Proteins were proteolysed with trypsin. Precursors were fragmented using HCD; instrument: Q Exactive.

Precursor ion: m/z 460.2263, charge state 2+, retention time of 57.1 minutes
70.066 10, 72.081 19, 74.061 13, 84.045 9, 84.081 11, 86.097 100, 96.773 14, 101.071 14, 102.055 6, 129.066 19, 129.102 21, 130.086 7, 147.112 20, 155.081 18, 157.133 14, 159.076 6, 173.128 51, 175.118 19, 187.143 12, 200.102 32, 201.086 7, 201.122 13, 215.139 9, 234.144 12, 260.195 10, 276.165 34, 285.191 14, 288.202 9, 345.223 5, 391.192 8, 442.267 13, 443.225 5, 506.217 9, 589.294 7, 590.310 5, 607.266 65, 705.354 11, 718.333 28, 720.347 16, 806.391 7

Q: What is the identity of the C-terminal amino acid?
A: Arginine [R].

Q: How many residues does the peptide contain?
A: 9 residues in total.

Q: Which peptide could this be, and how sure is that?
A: AGAITDDTR
Confidence in the match: 0.99

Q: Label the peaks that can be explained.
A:
| m/z | ion |
|---|---|
| 86.097 | L/I immonium |
| 607.266 | y5 |
| 276.165 | y2 |
| 200.102 | b3 |
| 175.118 | y1 |
| 129.066 | b2 |
| 720.347 | y6 |
| 101.071 | a2 |
| 74.061 | T immonium |
| 187.143 | int. IT-CO |
| 506.217 | y4 |
| 215.139 | int. IT |
| 391.192 | y3 |

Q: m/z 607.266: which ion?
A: The m/z 607.266 peak is y5, meaning the last 5 residues (TDDTR), charge 1+.

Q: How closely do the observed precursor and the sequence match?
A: A theoretical m/z of 460.2276 puts the error at -2.9 ppm.